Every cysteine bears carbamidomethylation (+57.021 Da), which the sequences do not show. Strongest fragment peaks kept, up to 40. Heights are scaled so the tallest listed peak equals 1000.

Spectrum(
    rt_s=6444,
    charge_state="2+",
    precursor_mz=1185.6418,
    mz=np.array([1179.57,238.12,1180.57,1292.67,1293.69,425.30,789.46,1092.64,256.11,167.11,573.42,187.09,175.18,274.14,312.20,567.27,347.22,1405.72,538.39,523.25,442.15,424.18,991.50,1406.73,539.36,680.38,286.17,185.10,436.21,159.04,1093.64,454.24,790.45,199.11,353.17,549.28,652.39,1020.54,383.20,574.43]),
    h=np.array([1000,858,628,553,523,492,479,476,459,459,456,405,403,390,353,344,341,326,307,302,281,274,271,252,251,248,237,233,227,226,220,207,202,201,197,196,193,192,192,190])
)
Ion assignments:
- 175.18: y(1)+ +R
- 347.22: y(3)+ +TA
- 573.42: y(5)+ +LI
- 789.46: y(7)+ +TD
- 991.50: y(9)+ +SD
- 1179.57: y(11)+ +ST
- 1292.67: y(12)+ +L
- 1405.72: y(13)+ +L
- 187.09: b(2)+ +DA
- 286.17: b(3)+ +V
- 383.20: b(4)+ +P
- 523.25: b(6)-H2O+
- 159.04: a(2)+
- 442.15: a(5)+
- 1092.64: y(10)+ or y(21)++
- 574.43: y(5)+ 13C
- 790.45: y(7)+ 13C
- 1180.57: y(11)+ 13C
- 1293.69: y(12)+ 13C
- 1406.73: y(13)+ 13C
Suggested sequence: DAVPSAPTILLLSTSDTDLITAR
Posterior probability: 0.98
Monoisotopic mass: 2369.2690 Da
Matched intensity: 55%
Source protein: Cobaltochelatase, CobN subunit (cobN, A0QZ17)
Location: 6-28
Taxon: Mycolicibacterium smegmatis
Order taken from the database: D1-A2, S5-L10, S13-T14, S15-D16, T17-D18, T21-A22

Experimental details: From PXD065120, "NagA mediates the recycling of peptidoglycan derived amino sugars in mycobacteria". Organism of origin: Mycolicibacterium smegmatis. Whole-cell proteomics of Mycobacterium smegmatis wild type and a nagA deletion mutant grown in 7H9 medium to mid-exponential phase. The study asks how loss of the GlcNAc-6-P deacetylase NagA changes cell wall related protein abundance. enzyme=trypsin. Measurements were performed with Orbitrap Fusion as the instrument. Fragment m/z values are accurate only to about 0.5.